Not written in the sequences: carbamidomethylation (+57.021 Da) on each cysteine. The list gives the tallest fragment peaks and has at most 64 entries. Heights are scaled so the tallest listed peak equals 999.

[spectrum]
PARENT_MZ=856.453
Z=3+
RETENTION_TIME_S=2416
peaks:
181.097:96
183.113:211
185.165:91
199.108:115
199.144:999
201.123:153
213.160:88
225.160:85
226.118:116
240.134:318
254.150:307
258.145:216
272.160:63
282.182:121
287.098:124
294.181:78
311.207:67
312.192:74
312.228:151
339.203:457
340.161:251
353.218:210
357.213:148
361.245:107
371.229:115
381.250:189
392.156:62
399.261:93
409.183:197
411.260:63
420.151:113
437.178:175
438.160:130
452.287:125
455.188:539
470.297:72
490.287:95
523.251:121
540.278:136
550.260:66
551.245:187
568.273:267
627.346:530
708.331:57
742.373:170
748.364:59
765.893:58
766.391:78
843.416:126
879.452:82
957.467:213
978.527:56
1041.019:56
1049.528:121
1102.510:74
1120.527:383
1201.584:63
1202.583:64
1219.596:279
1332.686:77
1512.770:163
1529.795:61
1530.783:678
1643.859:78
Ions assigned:
m/z 181.10: int(PT-H2O)
m/z 183.11: int(IS-H2O)
m/z 185.17: int(VI-CO)
m/z 199.11: int(PT)
m/z 199.14: b2
m/z 201.12: int(IS)
m/z 213.16: int(VI)
m/z 226.12: int(PAG)
m/z 240.13: int(APA)
m/z 254.15: int(ISA-H2O)
m/z 272.16: int(ISA)
m/z 287.10: int(GND)
m/z 294.18: int(LPT-H2O)
m/z 312.19: int(LPT)
m/z 312.23: b3
m/z 340.16: int(PAGN)
m/z 361.25: y3
m/z 371.23: int(VISA)
m/z 381.25: b4-H2O
m/z 399.26: b4
m/z 411.26: int(PTIV)
m/z 452.29: b5-H2O
m/z 455.19: int(PAGND)
m/z 470.30: b5
m/z 490.29: y4
m/z 568.27: int(PAGNDL)
m/z 627.35: y5
m/z 742.37: y6
m/z 765.89: y13²⁺
m/z 766.39: y13²⁺+i
m/z 843.42: y7
m/z 957.47: y8
m/z 1041.02: y19-NH3²⁺
m/z 1049.53: y19²⁺
m/z 1102.51: y9-H2O
m/z 1120.53: y9
m/z 1201.58: y10-H2O
m/z 1202.58: y10-H2O+i
m/z 1219.60: y10
m/z 1332.69: y11
m/z 1512.77: y13-H2O
m/z 1530.78: y13
m/z 1643.86: y14
First choice: VVISAPAGNDLPTIVYNTN[+0.9840]HETLK
Confidence: 0.98
Modified residues: deamidation on N19
Calculated mass: 2566.3279 Da
Explained intensity: 74%
Bond coverage: 15 of 23
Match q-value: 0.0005
Protein: Glyceraldehyde-3-phosphate dehydrogenase (gap, C7GDN3)
Observed mass: 2566.337 Da
Stretches of unproven order: P6-D10, P12-T13, T22-K24

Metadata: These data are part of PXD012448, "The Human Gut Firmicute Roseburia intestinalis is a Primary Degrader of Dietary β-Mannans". Organism of origin: Roseburia intestinalis L1-82. Sample details: strain: L1-82; genome: PRJNA30005; medium: YCFA with 0.5% acetylated galactoglucomannan; time: mid-exponential phase. Cleaved with trypsin. Spectra from Q Exactive, fragmentation method HCD.